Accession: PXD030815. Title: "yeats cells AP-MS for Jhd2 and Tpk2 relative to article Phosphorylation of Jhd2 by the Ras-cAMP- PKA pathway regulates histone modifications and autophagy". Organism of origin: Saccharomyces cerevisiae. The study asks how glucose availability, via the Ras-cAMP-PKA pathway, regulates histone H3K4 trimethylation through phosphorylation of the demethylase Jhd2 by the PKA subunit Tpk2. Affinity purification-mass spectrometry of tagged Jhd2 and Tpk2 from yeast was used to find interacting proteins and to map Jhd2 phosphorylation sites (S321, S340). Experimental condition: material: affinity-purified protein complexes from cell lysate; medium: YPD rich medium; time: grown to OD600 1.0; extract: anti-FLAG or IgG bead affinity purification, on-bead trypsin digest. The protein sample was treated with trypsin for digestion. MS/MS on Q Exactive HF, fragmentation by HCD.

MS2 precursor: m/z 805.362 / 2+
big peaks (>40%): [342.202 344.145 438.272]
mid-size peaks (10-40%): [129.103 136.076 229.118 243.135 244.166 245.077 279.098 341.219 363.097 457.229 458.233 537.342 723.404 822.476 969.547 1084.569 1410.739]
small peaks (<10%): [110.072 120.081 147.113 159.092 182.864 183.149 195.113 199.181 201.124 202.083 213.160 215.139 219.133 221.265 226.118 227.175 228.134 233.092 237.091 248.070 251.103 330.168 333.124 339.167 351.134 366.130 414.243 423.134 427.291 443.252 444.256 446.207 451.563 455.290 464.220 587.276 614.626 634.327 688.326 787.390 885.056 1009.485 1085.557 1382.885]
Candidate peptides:
* YDSC(+57.02)DFVADVPPPK: near certain
Calculated monoisotopic mass: 1608.7130 Da
Matched intensity: 42%
Protein's organism: Saccharomyces cerevisiae
Observed mass: 1608.709 Da
Stretches of unproven order: Y1-D2, A8-D9
Fragment assignments: 120.081 is immonium F, 129.103 is y1-H2O, 136.076 is immonium Y, 147.113 is y1, 244.166 is y2, 251.103 is a2, 279.098 is b2, 341.219 is y3, 363.097 is int(DSC(+57.02)), 366.130 is b3, 423.134 is int(C(+57.02)DF), 438.272 is y4, 537.342 is y5, 723.404 is y7, 822.476 is y8, 969.547 is y9, 1084.569 is y10